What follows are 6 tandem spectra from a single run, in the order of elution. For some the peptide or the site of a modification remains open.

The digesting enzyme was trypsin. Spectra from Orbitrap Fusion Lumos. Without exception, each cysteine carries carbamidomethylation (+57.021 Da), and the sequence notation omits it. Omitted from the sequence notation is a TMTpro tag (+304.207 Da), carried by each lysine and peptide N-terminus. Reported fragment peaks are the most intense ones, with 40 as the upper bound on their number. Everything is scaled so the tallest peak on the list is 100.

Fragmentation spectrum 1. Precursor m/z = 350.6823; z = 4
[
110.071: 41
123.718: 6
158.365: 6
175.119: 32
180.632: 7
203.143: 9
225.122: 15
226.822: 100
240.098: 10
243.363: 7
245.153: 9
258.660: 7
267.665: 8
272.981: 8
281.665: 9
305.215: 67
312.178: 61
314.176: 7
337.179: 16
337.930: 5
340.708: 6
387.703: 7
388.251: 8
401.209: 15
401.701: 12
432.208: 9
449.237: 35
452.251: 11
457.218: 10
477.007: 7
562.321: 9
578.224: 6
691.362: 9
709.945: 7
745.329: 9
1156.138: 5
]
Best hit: M(+15.99)EQELHHR
Match probability: 99%
Monoisotopic mass: 1398.6999 Da
Ion assignments:
y1: 175.119
y2: 312.178
y3: 449.237
y3^2+: 225.122
y4: 562.321
y4^2+: 281.665
y5: 691.362
b1: 452.251
y3-NH3: 432.208
y5-H2O^2+: 337.179
y6-H2O^2+: 401.209
y6-NH3^2+: 401.701
Imm-H: 110.071
intact tag: 305.215

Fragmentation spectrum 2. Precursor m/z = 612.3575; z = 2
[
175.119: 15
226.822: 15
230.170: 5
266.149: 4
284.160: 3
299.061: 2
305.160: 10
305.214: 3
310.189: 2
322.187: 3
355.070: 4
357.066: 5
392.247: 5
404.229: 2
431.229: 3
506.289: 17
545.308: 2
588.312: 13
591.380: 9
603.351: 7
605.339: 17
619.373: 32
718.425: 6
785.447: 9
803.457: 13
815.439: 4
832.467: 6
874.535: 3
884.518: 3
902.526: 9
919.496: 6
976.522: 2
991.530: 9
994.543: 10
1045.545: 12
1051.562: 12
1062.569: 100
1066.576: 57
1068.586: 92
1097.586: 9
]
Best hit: SNLPSVFR
Match probability: 99%
Monoisotopic mass: 1222.6995 Da
Ion assignments:
y1: 175.119
y2: 322.187
y5: 605.339
y6: 718.425
y7: 832.467
b1: 392.247
b2: 506.289
b3: 619.373
b5: 803.457
b6: 902.526
y2-NH3: 305.160
y3-NH3: 404.229
y5-NH3: 588.312
y7-NH3: 815.439
b5-H2O: 785.447
b6-H2O: 884.518
a3: 591.380
a6: 874.535
p-H2O^2+: 603.351
int(PSV-H2O): 266.149
int(PSV): 284.160
int(PSVF): 431.229
intact tag: 305.214

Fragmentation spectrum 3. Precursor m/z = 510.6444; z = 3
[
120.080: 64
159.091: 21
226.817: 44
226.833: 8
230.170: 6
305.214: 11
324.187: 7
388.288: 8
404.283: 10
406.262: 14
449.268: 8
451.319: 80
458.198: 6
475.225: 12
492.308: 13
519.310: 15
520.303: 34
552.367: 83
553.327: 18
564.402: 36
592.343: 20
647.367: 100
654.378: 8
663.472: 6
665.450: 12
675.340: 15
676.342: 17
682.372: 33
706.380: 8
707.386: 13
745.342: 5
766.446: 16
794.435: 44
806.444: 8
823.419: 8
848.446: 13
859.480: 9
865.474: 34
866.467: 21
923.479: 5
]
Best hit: VDAGFAITK
Match probability: 99%
Monoisotopic mass: 1528.9110 Da
Ion assignments:
y1: 451.319
y2: 552.367
y3: 665.450
b1: 404.283
b2: 519.310
b4: 647.367
b5: 794.435
b6: 865.474
a5: 766.446
Imm-F: 120.080
intact tag: 305.214
Another precursor seems to contribute: SGAWFSINGER (3+), giving b2 449.268, y4 475.225, b3 520.303, y6 675.340, b4 706.380

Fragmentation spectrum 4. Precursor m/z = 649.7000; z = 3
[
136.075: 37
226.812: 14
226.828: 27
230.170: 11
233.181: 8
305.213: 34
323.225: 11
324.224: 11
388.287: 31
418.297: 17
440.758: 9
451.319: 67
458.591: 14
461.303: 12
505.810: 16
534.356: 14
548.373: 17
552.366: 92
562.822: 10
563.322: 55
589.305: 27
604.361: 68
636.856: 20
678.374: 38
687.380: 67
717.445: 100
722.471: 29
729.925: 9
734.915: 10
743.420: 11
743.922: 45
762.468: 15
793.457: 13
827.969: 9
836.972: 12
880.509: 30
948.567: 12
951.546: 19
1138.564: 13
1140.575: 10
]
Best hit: IADIYANCGITK
Match probability: 99%
Monoisotopic mass: 1946.0792 Da
Ion assignments:
y1: 451.319
y2: 552.366
y4: 722.471
b1: 418.297
b3: 604.361
b4: 717.445
b5: 880.509
b6: 951.546
y2-H2O: 534.356
y3-H2O^2+: 324.224
Imm-Y: 136.075
intact tag: 305.213

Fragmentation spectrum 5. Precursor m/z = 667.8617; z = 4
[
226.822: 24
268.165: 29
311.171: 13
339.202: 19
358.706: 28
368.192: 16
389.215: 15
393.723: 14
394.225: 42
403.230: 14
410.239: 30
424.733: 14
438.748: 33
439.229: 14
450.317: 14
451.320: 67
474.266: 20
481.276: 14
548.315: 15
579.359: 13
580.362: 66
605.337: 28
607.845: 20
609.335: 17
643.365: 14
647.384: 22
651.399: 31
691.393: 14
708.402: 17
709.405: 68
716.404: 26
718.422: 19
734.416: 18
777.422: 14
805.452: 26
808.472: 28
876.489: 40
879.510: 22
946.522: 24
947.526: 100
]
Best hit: NWLTADGAPGPTGTGGFIAEK
Match probability: 90%
Monoisotopic mass: 2667.4154 Da
Ion assignments:
y1: 451.320
y2: 580.362
y3: 651.399
b2: 605.337
b3: 718.422

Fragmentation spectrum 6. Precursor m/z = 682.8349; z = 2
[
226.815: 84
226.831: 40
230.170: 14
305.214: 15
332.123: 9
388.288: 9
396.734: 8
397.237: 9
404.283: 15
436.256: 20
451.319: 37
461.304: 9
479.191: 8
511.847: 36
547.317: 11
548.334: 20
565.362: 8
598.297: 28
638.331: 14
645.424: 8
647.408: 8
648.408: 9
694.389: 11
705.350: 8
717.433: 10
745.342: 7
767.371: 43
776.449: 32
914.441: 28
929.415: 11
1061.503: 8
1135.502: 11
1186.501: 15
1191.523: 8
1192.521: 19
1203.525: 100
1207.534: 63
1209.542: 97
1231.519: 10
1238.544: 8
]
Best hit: MW(+15.99)EFFER
Match probability: 60%
Alternative assignments: M(+15.99)WEFFER, 35%
Ion assignments, taking the likeliest candidate:
y4: 598.297
y6: 929.415
b1: 436.256
b2: 638.331
b3: 767.371
b4: 914.441
b5: 1061.503
intact tag: 305.214